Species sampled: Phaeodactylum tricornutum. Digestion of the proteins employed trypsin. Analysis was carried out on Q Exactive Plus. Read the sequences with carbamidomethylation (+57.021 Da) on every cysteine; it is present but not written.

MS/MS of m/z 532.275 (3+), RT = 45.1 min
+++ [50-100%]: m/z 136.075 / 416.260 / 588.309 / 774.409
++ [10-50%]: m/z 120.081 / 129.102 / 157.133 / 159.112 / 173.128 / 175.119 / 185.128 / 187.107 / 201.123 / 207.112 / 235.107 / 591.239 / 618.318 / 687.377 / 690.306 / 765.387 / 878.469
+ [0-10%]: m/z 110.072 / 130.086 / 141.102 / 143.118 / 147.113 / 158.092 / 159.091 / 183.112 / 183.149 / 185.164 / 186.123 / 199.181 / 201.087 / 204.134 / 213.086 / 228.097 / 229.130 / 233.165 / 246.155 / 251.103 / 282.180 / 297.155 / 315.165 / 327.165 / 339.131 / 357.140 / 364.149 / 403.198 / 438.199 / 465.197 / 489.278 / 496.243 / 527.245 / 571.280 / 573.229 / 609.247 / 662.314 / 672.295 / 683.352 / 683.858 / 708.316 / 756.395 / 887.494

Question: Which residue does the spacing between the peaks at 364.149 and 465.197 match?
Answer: Gap of 101.048 observed, consistent with residue mass 101.048 for threonine (T).

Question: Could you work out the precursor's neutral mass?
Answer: By the relation M = (m/z − 1.00728) × 3, M is 1593.803 Da.

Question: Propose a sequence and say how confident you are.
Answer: YAETGSVISVGDGIAR
Confidence: 0.99
Not ruled out: none

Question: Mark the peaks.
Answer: 136.075: immonium Y | 157.133: internal IA-CO | 158.092: y1-NH3 | 159.112: internal SV-CO | 173.128: internal IS-CO | 175.119: y1 | 183.112: internal IS-H2O | 185.128: internal IA | 187.107: internal SV | 201.087: internal AE | 201.123: internal IS | 207.112: a2 | 229.130: y2-NH3 | 235.107: b2 | 246.155: y2 | 364.149: b3 | 416.260: y4 | 465.197: b4 | 571.280: y6-NH3 | 588.309: y6 | 591.239: b6-H2O | 609.247: b6 | 687.377: y7 | 690.306: b7-H2O | 708.316: b7 | 756.395: y8-H2O | 774.409: y8 | 887.494: y9

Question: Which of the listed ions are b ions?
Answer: b2, b3, b4, b6 and b7.

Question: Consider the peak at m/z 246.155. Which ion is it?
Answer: The peak at m/z 246.155 is assigned to y2, which represents the last 2 residues (AR), charge 1+.